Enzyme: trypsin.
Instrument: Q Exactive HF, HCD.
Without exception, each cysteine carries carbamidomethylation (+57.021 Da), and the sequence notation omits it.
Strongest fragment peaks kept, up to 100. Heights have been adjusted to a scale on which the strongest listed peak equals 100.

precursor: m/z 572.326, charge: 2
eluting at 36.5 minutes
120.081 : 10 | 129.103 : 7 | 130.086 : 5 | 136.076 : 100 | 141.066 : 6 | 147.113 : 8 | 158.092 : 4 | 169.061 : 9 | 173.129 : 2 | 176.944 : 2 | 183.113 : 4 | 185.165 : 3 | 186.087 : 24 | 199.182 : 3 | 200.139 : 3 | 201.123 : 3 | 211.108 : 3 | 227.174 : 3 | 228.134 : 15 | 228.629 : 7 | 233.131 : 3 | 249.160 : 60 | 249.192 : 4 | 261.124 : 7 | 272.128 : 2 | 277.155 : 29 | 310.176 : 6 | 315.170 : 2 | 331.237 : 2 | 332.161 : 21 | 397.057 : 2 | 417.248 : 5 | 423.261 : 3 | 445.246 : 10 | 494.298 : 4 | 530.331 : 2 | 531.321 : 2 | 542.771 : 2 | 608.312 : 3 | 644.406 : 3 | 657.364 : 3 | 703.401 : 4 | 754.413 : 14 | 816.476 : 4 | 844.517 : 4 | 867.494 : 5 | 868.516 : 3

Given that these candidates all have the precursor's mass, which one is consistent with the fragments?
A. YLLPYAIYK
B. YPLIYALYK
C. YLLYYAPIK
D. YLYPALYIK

Choice A (YLLPYAIYK).

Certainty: high
Identified fragments: 129.103 [y1-18], 130.086 [y1-17], 136.076 [imm Y], 147.113 [y1], 199.182 [internal-LL-28], 227.174 [internal-LL], 233.131 [internal-PY-28], 249.160 [a2], 261.124 [internal-PY], 277.155 [b2], 310.176 [y2], 332.161 [internal-PYA], 423.261 [y3], 445.246 [internal-LPYA], 494.298 [y4], 608.312 [internal-PYAIY], 657.364 [y5], 754.413 [y6], 867.494 [y7]